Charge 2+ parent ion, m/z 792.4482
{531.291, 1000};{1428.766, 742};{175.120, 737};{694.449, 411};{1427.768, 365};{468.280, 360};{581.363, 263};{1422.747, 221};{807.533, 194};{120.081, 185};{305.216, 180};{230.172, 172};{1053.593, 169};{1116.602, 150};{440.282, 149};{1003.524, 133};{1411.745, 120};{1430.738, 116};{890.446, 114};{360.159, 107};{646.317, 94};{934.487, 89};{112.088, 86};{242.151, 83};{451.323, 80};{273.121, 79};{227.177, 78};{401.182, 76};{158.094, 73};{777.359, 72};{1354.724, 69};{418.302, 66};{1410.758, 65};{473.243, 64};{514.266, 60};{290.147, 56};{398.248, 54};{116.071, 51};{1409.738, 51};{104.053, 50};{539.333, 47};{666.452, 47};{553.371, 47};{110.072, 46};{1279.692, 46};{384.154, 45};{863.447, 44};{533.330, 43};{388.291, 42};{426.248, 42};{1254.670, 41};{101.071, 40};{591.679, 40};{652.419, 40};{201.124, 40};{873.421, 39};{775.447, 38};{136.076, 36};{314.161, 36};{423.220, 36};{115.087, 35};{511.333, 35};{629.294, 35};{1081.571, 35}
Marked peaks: 101.071 imm(Q), 104.053 imm(M), 112.088 imm(R-NH3), 136.076 imm(Y), 158.094 y1-NH3, 175.120 y1, 227.177 int LL, 242.151 int LQ, 273.121 y2-NH3, 290.147 y2, 305.216 intact tag, 360.159 int LMD, 401.182 y3-NH3, 440.282 a1, 468.280 b1, 473.243 int LLMD, 514.266 y4-NH3, 531.291 y4, 553.371 a2, 581.363 b2, 629.294 y5-NH3, 646.317 y5, 666.452 a3, 694.449 b3, 777.359 y6, 807.533 b4, 873.421 y7-NH3, 890.446 y7, 1003.524 y8, 1053.593 b6
Peptide: [TMTpro]-YLLLMDLQDR
Posterior probability: 99%
Chemical formula: C65[13C]7H119N15[15N]2O20S | Theoretical neutral mass: 1582.8714 Da | Precursor error: +6.6 ppm | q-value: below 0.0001 | Protein: NADP-dependent malic enzyme (Me1, P06801) | Residues: 72-81 | Protein's organism: Mus musculus | Neutral mass: 1582.882 Da | Order taken from the database: L7-Q8

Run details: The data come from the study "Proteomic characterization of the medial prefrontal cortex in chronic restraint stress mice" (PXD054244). Organism(s): Mus musculus. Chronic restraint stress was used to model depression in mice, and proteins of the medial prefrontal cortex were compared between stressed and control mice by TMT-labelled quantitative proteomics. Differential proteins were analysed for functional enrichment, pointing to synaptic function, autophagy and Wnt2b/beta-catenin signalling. Sample conditions: material: medial prefrontal cortex. Proteins were digested with trypsin. Spectra were acquired on Orbitrap Fusion Lumos.